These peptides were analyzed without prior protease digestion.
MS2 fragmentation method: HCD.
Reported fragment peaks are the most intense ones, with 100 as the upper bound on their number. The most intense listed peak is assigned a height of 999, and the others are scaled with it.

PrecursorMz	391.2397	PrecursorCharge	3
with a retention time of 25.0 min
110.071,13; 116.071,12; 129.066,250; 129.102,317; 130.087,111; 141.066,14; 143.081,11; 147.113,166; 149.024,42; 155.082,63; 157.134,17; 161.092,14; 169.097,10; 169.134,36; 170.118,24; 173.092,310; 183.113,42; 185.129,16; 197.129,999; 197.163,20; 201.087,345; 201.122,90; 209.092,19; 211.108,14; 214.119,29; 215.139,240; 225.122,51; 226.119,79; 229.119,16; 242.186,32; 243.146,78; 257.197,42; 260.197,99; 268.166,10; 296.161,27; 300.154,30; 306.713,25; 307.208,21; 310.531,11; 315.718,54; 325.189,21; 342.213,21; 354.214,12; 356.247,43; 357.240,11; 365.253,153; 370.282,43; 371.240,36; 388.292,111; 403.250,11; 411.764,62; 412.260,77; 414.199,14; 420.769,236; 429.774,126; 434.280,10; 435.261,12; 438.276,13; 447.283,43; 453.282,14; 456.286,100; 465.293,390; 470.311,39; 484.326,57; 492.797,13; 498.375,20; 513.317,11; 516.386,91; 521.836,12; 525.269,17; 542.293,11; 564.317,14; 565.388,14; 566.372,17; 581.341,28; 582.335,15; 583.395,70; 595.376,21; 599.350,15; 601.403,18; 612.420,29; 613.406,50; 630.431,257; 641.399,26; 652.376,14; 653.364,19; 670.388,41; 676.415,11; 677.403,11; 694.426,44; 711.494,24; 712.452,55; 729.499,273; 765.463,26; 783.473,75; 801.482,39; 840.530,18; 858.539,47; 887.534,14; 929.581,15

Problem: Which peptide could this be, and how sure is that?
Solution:
1. EIAEVNKKLK	99%

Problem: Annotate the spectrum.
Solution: 147.113 [y(1)+ +K], 260.197 [y(2)+ +L], 388.292 [y(3)+ +K], 516.386 [y(4)+ +K], 630.431 [y(5)+ +N], 315.718 [y(5)++], 729.499 [y(6)+ +V], 365.253 [y(6)++], 858.539 [y(7)+ +E], 429.774 [y(7)++], 929.581 [y(8)+ +A], 465.293 [y(8)++], 310.531 [y(8)+++], 521.836 [y(9)++ +I], 129.102 [y(1)-H2O+], 130.087 [y(1)-NH3+], 242.186 [y(2)-H2O+], 370.282 [y(3)-H2O+], 498.375 [y(4)-H2O+], 613.406 [y(5)-NH3+], 307.208 [y(5)-NH3++], 840.530 [y(7)-H2O+], 420.769 [y(7)-H2O++], 456.286 [y(8)-H2O++], 513.317 [y(9)-NH3++], 225.122 [b(2)-H2O+], 296.161 [b(3)-H2O+], 215.139 [a(2)+], 300.154 [int(AEV)], 342.213 [int(VNK)], 371.240 [int(NKK)], 414.199 [int(AEVN)], 470.311 [int(VNKK)], 484.326 [int(NKKL)]